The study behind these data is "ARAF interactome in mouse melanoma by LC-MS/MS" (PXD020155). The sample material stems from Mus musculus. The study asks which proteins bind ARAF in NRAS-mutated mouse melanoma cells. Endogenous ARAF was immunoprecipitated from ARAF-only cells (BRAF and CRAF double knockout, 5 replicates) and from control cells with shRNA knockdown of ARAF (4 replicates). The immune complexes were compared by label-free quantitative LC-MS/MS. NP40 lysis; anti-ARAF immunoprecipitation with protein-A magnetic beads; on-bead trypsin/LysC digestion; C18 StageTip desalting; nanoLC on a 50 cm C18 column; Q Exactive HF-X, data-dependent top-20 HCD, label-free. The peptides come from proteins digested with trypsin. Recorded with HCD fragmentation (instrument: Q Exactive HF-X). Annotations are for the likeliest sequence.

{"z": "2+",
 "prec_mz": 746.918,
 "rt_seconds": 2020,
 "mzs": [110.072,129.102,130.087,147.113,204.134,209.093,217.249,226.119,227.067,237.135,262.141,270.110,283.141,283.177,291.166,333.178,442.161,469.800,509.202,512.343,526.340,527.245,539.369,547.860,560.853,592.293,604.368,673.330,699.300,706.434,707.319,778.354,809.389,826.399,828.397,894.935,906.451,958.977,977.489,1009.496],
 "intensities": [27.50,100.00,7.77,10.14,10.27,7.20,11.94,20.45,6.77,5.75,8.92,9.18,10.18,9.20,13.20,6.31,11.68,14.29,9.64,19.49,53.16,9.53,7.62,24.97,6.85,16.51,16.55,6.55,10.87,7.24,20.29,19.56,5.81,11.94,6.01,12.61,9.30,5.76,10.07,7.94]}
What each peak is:
147.113: y1
204.134: y2
291.166: y3
442.161: y4
539.369: b5
469.800: b9^2
526.340: b10^2
129.102: y1-H2O
130.087: y1-NH3
Ranking:
  IGRLVTRAAIC[Trioxidation]SGK	40%